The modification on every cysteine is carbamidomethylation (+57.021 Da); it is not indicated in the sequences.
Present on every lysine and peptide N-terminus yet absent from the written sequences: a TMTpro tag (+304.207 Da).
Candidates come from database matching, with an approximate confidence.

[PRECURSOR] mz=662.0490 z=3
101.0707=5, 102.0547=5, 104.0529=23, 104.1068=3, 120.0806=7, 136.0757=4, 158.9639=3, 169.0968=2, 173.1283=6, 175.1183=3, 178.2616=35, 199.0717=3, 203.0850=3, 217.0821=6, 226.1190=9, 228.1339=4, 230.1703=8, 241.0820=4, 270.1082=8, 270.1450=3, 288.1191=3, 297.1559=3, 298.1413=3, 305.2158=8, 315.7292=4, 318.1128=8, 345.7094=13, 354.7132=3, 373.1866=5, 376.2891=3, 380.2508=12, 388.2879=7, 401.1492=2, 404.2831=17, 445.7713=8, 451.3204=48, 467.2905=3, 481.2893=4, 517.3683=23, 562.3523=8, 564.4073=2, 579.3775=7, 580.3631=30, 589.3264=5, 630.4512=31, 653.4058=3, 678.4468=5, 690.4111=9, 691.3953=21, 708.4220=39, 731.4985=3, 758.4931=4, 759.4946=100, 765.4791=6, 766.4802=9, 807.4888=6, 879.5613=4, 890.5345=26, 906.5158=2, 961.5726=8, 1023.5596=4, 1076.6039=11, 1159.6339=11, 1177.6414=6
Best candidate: VLIEMADTVQEK, confident
Share of listed intensity explained: 74% | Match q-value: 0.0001 | Protein's organism: Mus musculus
Labelled peaks: 101.07 is imm(Q); 102.05 is imm(E); 104.05 is imm(M); 199.07 is internal-DT-H2O; 203.09 is internal-MA; 217.08 is internal-DT; 228.13 is internal-VQ; 270.11 is internal-ADT-H2O; 288.12 is internal-ADT; 305.22 is tag ion; 318.11 is internal-MAD; 345.71 is y3-H2O^2; 354.71 is y3^2; 376.29 is a1; 404.28 is b1; 445.77 is y5-H2O^2; 451.32 is y1; 517.37 is b2; 562.35 is y2-H2O; 580.36 is y2; 630.45 is b3; 690.41 is y3-H2O; 691.40 is y3-NH3; 708.42 is y3; 731.50 is a4; 759.49 is b4; 807.49 is y4; 890.53 is b5; 961.57 is b6; 1023.56 is y6; 1076.60 is b7; 1159.63 is b8-H2O; 1177.64 is b8

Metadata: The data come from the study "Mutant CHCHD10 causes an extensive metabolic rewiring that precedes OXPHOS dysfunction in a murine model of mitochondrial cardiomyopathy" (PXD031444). Species sampled: Mus musculus. Sample details: material: heart. Proteins were cut into peptides with trypsin. Instrument used: Orbitrap Fusion Lumos. Fragmentation used: HCD.